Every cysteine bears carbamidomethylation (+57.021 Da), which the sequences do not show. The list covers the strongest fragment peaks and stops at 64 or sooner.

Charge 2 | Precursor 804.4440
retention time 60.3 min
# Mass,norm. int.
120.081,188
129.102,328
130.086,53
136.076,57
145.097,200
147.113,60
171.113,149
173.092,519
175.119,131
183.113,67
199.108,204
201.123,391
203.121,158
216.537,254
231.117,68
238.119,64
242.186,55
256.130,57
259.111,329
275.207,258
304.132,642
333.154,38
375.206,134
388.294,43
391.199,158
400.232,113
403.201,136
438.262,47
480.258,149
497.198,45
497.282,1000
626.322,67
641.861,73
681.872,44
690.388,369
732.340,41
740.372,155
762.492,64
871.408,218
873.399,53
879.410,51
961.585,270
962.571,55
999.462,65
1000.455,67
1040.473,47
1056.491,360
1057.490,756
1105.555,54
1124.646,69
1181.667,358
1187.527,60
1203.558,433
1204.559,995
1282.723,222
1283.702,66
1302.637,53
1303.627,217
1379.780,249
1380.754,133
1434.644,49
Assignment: EVPTGYAQNFLIKK
ID confidence: 0.99
Other contenders: none
Molecular formula: C75H118N18O21
Calculated mass: 1606.8719 Da
Precursor mass error: +1.0 ppm
Explained intensity: 32%
Bonds covered: 9 of 13
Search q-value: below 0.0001
From protein: Large ribosomal subunit protein bL9 (rplI, A0AAX1K1Y9)
Residues: 20-33
Residues the ladder does not order: E1-V2, A7-Q8, N9-L11
Explained peaks: 120.081 = immonium F | 129.102 = y1-H2O | 130.086 = y1-NH3 | 136.076 = immonium Y | 147.113 = y1 | 201.123 = a2 | 238.119 = int. PTG-H2O | 256.130 = int. PTG | 275.207 = y2 | 375.206 = int. NFL | 388.294 = y3 | 641.861 = y11++ | 681.872 = y12-NH3++ | 690.388 = y12++ | 762.492 = y6 | 961.585 = y8 | 1124.646 = y9 | 1181.667 = y10 | 1203.558 = b11-NH3 | 1282.723 = y11 | 1379.780 = y12
Likely co-fragmented peptide: TAMVFGQMNEPPGAR/2 at m/z 803.38, with 173.092 = b2 | 175.119 = y1 | 304.132 = b3 | 400.232 = y4 | 403.201 = b4 | 497.282 = y5 | 626.322 = y6 | 740.372 = y7 | 871.408 = y8 | 999.462 = y9 | 1056.491 = y10

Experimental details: The sample was obtained from Streptococcus mutans serotype C. Sample conditions: material: cytoplasmic membrane; medium: Terleckyj defined medium; genotype: srtA deletion. Proteins were proteolysed with trypsin. Tandem mass spectra were obtained on Q Exactive HF.